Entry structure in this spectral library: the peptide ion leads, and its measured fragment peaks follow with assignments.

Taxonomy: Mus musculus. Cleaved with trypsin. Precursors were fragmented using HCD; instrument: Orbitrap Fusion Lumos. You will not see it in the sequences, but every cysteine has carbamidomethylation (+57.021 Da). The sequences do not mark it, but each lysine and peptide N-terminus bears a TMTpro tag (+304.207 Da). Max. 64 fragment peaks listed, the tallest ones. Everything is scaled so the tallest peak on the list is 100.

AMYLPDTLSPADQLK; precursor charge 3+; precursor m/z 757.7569
1. 136.076[2.7] immonium Y
2. 141.102[7.3] PA-CO internal
3. 157.097[2.4] SP-CO internal
4. 169.097[7.8] PA internal
5. 178.259[5.2]
6. 185.092[4.5] SP internal
7. 213.087[13.3] PD internal
8. 230.170[6.0]
9. 244.093[3.2] DQ internal
10. 256.130[2.2] SPA internal
11. 270.109[2.8]
12. 284.124[12.7] PAD internal
13. 286.140[4.8]
14. 296.124[26.4] PDT-H2O internal
15. 299.062[4.6]
16. 301.151[4.3]
17. 302.171[2.6] TLS internal
18. 305.215[5.7] tag ion
19. 314.135[15.9] PDT internal
20. 348.257[2.1] a1
21. 359.029[2.5]
22. 371.156[3.8] SPAD internal
23. 376.252[11.5] b1
24. 381.214[2.2]
25. 384.188[2.0]
26. 388.289[2.5]
27. 409.209[1.9]
28. 412.183[10.7] PADQ internal
29. 451.320[59.0] y1
30. 479.296[2.2] a2
31. 479.783[1.8] y6-NH3++
32. 488.294[13.7] y6++
33. 496.241[3.5]
34. 497.275[2.2]
35. 499.215[2.4]
36. 507.293[18.4] b2
37. 514.252[3.7] PDTLS internal
38. 525.267[3.2] PADQL internal
39. 531.809[1.9] y7++
40. 564.405[26.8] y2
41. 579.379[1.8]
42. 642.362[7.5] a3
43. 669.356[1.9]
44. 670.356[56.0] b3
45. 675.437[8.7] y3-NH3
46. 680.427[2.7]
47. 692.464[12.3] y3
48. 755.445[9.1] a4
49. 782.438[3.2]
50. 783.440[100.0] b4
51. 807.491[15.6] y4
52. 821.404[2.0]
53. 878.527[8.3] y5
54. 957.571[1.9] y6-H2O
55. 975.581[27.4] y6
56. 995.520[9.0] b6
57. 1052.548[1.9]
58. 1062.611[8.2] y7
59. 1078.558[7.2] b7-H2O
60. 1096.568[7.7] b7
61. 1209.655[2.5] b8
62. 1278.673[2.6] b9-H2O
63. 1296.685[3.3] b9
64. 1297.686[3.7] b9 13C
How sure: 0.99

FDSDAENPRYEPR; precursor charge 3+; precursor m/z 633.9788
1. 102.055[3.5] immonium E
2. 110.071[5.5]
3. 120.081[3.0] immonium F
4. 158.092[2.6] y1-NH3
5. 175.119[20.5] y1
6. 178.053[3.5]
7. 178.261[15.0]
8. 210.025[5.3]
9. 230.171[9.3]
10. 237.135[3.1]
11. 254.161[4.1] y2-H2O
12. 255.145[10.7] y2-NH3
13. 272.172[100.0] y2
14. 305.215[5.0] tag ion
15. 323.225[40.5]
16. 400.706[5.1] y6-NH3++
17. 409.219[4.0] y6++
18. 451.322[6.2]
19. 452.284[3.5] b1
20. 466.241[6.8] y7++
21. 486.259[3.5]
22. 546.268[4.3] y4-H2O
23. 564.279[5.7] y4
24. 566.281[20.9] y9++
25. 566.783[23.8] y9++ 13C
26. 567.315[7.0] b2
27. 660.310[3.5] b9-NH3++
28. 667.312[9.8] y11++
29. 667.813[16.1]
30. 668.827[3.5] b9++
31. 697.375[4.2]
32. 703.350[2.7] y5-NH3
33. 725.327[2.4]
34. 769.370[20.6] b4
35. 800.406[11.9] y6-NH3
36. 800.882[6.5]
37. 801.386[15.4]
38. 814.879[14.6] b11++
39. 815.382[30.5]
40. 817.433[3.0] y6
41. 832.399[4.9]
42. 835.885[2.5]
43. 840.404[4.1] b5
44. 860.391[6.0]
45. 862.387[4.3]
46. 863.390[5.3]
47. 863.895[8.5]
48. 870.394[3.7]
49. 870.895[5.6]
50. 871.396[7.9]
51. 871.901[11.8]
52. 872.401[26.2]
53. 872.903[34.9]
54. 886.395[2.7]
55. 914.450[4.3] y7-NH3
56. 969.448[6.7] b6
57. 1043.499[2.6] y8-NH3
58. 1062.449[3.1]
59. 1083.495[2.7] b7
60. 1432.617[2.7]
61. 1444.633[3.1]
62. 1471.629[2.9]
63. 1472.628[5.3]
64. 1473.626[6.1]
How sure: 0.99

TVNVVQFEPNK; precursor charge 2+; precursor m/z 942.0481
1. 103.764[3.1]
2. 104.895[2.4]
3. 122.558[2.8]
4. 136.076[9.3]
5. 142.353[3.2]
6. 142.881[3.9]
7. 150.472[3.8]
8. 156.062[3.6]
9. 175.119[5.3]
10. 178.261[44.1]
11. 180.876[4.2]
12. 213.764[3.7]
13. 214.119[5.7] VN internal
14. 228.463[3.9]
15. 230.170[35.8]
16. 232.177[6.0]
17. 248.194[5.0]
18. 305.215[24.1] tag ion
19. 323.225[9.3]
20. 348.258[6.1]
21. 362.236[6.7]
22. 362.276[4.5]
23. 376.253[10.3]
24. 378.268[6.4] a1
25. 388.289[6.2]
26. 406.262[42.8] b1
27. 451.320[32.6] y1
28. 477.336[7.5] a2
29. 487.320[5.2] b2-H2O
30. 505.292[6.7]
31. 505.330[20.0] b2
32. 506.295[9.2]
33. 546.357[8.0]
34. 575.349[5.4]
35. 591.379[7.3] a3
36. 601.364[6.4] b3-H2O
37. 619.374[45.4] b3
38. 662.416[100.0] y3
39. 690.448[16.7] a4
40. 700.433[9.2] b4-H2O
41. 718.442[50.7] b4
42. 773.449[5.6] y4-H2O
43. 791.458[10.3] y4
44. 795.969[4.6]
45. 817.512[27.9] b5
46. 863.493[5.7]
47. 934.036[7.0]
48. 938.530[14.1] y5
49. 945.571[21.0] b6
50. 1020.972[4.6]
51. 1065.650[6.6]
52. 1066.598[4.9]
53. 1067.588[8.4]
54. 1092.640[11.0] b7
55. 1093.644[13.2] b7 13C
56. 1166.660[12.5]
57. 1221.674[12.4] b8
58. 1222.685[23.0]
59. 1379.772[6.6]
60. 1612.933[5.1]
61. 1723.944[6.7]
62. 1726.967[13.4]
How sure: 0.99

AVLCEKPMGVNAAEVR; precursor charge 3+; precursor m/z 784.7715
1. 158.092[8.3] y1-NH3
2. 175.119[43.6] y1
3. 178.261[27.9]
4. 230.170[32.6]
5. 232.177[17.5]
6. 257.161[7.0] y2-NH3
7. 274.188[67.2] y2
8. 305.215[30.9] tag ion
9. 348.257[14.9] a1
10. 376.252[61.9] b1
11. 388.288[15.1]
12. 404.284[5.5]
13. 447.325[6.3] a2
14. 450.214[23.7]
15. 451.321[7.4]
16. 468.279[6.6]
17. 474.267[4.9] y4
18. 475.320[44.4] b2
19. 545.304[6.6] y5
20. 588.405[22.5] b3
21. 641.397[6.9]
22. 642.322[7.5] y6-NH3
23. 655.394[29.6] b6++
24. 659.347[15.7] y6
25. 721.438[12.6]
26. 738.420[7.9] y11++
27. 738.924[8.6] y11++ 13C
28. 748.435[12.5] b4
29. 758.416[6.0] y7
30. 769.440[5.5] b8++
31. 797.952[6.2] b9++
32. 815.438[16.8] y8
33. 847.985[4.4]
34. 877.480[14.7] b5
35. 882.960[9.1] y13++
36. 894.504[10.6]
37. 905.007[4.5]
38. 907.477[5.3]
39. 939.499[8.3] y14++
40. 940.002[12.2] y14++ 13C
41. 940.524[4.4]
42. 946.480[6.4] y9
43. 989.034[5.0] y15++
44. 989.538[9.4] y15++ 13C
45. 1025.048[8.9]
46. 1026.512[6.6] y10-NH3
47. 1040.569[6.3]
48. 1043.531[100.0] y10
49. 1061.067[5.3]
50. 1062.578[10.1]
51. 1088.080[4.8]
52. 1096.586[19.3]
53. 1097.089[79.7]
54. 1149.644[9.8]
55. 1152.650[6.1]
56. 1316.694[5.1]
57. 1318.706[6.1]
58. 1409.627[8.1]
59. 1411.623[11.6]
60. 1412.633[21.5]
61. 1475.832[5.1] y11
62. 1476.830[5.4] y11 13C
63. 1719.860[5.3]
64. 1765.906[8.2]
How sure: 0.99

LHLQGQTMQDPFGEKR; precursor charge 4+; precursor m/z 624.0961
1. 101.071[5.2] immonium Q
2. 110.071[20.8] immonium H
3. 136.076[2.9]
4. 175.119[4.5] y1
5. 178.262[7.0]
6. 186.087[3.5] QG internal
7. 225.044[4.9]
8. 230.171[5.8]
9. 239.095[10.7]
10. 242.150[3.5] LQ internal
11. 264.185[8.9]
12. 277.682[2.6]
13. 278.183[39.4] b2++
14. 295.104[4.4]
15. 299.062[2.7]
16. 304.214[6.3] y2++
17. 320.728[3.0]
18. 334.725[8.7] b3++
19. 343.237[5.5]
20. 369.122[2.5]
21. 377.720[2.7]
22. 384.757[3.6]
23. 388.288[3.4]
24. 390.304[5.3] a1
25. 391.719[3.2]
26. 398.754[15.9] b4++
27. 418.299[44.8] b1
28. 427.265[10.7] b5++
29. 435.779[6.7]
30. 451.322[5.9]
31. 477.297[4.8]
32. 482.781[2.6] b6-NH3++
33. 491.294[8.8] b6++
34. 510.794[3.3] y6-NH3++
35. 518.809[3.1]
36. 519.308[100.0] y6++
37. 524.301[2.6]
38. 527.363[9.8] a2
39. 532.812[10.4] b7-H2O++
40. 541.820[4.6] b7++
41. 555.358[50.0] b2
42. 576.822[4.3] y7++
43. 619.842[3.1] precursor-NH3++++
44. 620.088[6.2] precursor-NH3++++ 13C
45. 632.338[2.5] y8-NH3++
46. 640.447[4.3] a3
47. 640.851[7.2] y8++
48. 668.443[16.2] b3
49. 706.372[8.4] y9++
50. 720.370[3.8] b10-NH3++
51. 728.882[7.4] b10++
52. 740.446[2.6]
53. 756.895[12.9] y10++
54. 796.500[5.0] b4
55. 820.922[3.9] y11++
56. 849.435[21.9] y12++
57. 877.470[5.0]
58. 880.484[9.5]
59. 881.485[12.2]
60. 904.953[5.3] y13-NH3++
61. 913.464[6.4] y13++
62. 1037.609[11.7] y6
63. 1092.622[2.8]
64. 1541.743[3.3]
How sure: 0.99